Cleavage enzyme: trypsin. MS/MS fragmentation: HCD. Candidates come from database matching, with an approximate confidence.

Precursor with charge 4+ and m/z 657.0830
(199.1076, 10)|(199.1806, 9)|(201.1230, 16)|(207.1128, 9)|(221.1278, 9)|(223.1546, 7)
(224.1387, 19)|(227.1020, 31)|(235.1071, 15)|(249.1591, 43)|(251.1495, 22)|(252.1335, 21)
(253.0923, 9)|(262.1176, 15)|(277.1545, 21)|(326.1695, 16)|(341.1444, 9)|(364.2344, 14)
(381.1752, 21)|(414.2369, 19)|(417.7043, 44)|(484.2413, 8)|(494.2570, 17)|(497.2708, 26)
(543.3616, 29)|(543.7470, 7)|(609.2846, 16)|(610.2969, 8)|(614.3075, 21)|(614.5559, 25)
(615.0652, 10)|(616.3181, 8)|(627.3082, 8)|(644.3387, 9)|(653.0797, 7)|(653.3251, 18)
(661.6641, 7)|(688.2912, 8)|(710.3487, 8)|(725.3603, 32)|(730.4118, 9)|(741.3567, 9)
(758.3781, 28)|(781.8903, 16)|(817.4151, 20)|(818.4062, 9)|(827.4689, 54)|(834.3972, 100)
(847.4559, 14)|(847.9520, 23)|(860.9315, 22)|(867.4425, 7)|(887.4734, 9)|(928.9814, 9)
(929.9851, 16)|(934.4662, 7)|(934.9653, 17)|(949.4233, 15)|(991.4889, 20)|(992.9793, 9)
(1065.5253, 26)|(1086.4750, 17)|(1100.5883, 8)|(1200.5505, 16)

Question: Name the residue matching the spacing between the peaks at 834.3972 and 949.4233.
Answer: The spacing comes out at 115.0261. That corresponds to aspartate (D), residue mass 115.0269.

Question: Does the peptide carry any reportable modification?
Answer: Yes. To be listed: carbamylation on the N-terminus.

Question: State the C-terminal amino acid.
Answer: K = lysine.

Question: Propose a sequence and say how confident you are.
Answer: (+43.01)-KPEVFNFSAIHLIHDPQDFAEK
Match confidence: confident, 99%

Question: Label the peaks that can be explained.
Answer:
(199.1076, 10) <int PE-CO>|(199.1806, 9) <n/a>|(201.1230, 16) <n/a>|(207.1128, 9) <int FS-CO>|(221.1278, 9) <n/a>|(223.1546, 7) <n/a>
(224.1387, 19) <n/a>|(227.1020, 31) <int PE>|(235.1071, 15) <int FS>|(249.1591, 43) <n/a>|(251.1495, 22) <b2-H2O>|(252.1335, 21) <b2-NH3>
(253.0923, 9) <int HD>|(262.1176, 15) <int FN>|(277.1545, 21) <n/a>|(326.1695, 16) <int PEV>|(341.1444, 9) <int DPQ>|(364.2344, 14) <int IHL>
(381.1752, 21) <b3-NH3>|(414.2369, 19) <n/a>|(417.7043, 44) <y7++>|(484.2413, 8) <n/a>|(494.2570, 17) <y4>|(497.2708, 26) <b4>
(543.3616, 29) <n/a>|(543.7470, 7) <y9++>|(609.2846, 16) <y5>|(610.2969, 8) <n/a>|(614.3075, 21) <y21++++>|(614.5559, 25) <y21++++ M+1>
(615.0652, 10) <n/a>|(616.3181, 8) <n/a>|(627.3082, 8) <b5-NH3>|(644.3387, 9) <b5>|(653.0797, 7) <n/a>|(653.3251, 18) <n/a>
(661.6641, 7) <n/a>|(688.2912, 8) <int PQDFAE>|(710.3487, 8) <y18+++>|(725.3603, 32) <y12++>|(730.4118, 9) <n/a>|(741.3567, 9) <b6-NH3>
(758.3781, 28) <b6>|(781.8903, 16) <y13++>|(817.4151, 20) <y14++>|(818.4062, 9) <n/a>|(827.4689, 54) <n/a>|(834.3972, 100) <y7>
(847.4559, 14) <n/a>|(847.9520, 23) <n/a>|(860.9315, 22) <y15++>|(867.4425, 7) <n/a>|(887.4734, 9) <n/a>|(928.9814, 9) <n/a>
(929.9851, 16) <n/a>|(934.4662, 7) <y16++>|(934.9653, 17) <n/a>|(949.4233, 15) <y8>|(991.4889, 20) <y17++>|(992.9793, 9) <n/a>
(1065.5253, 26) <n/a>|(1086.4750, 17) <y9>|(1100.5883, 8) <n/a>|(1200.5505, 16) <n/a>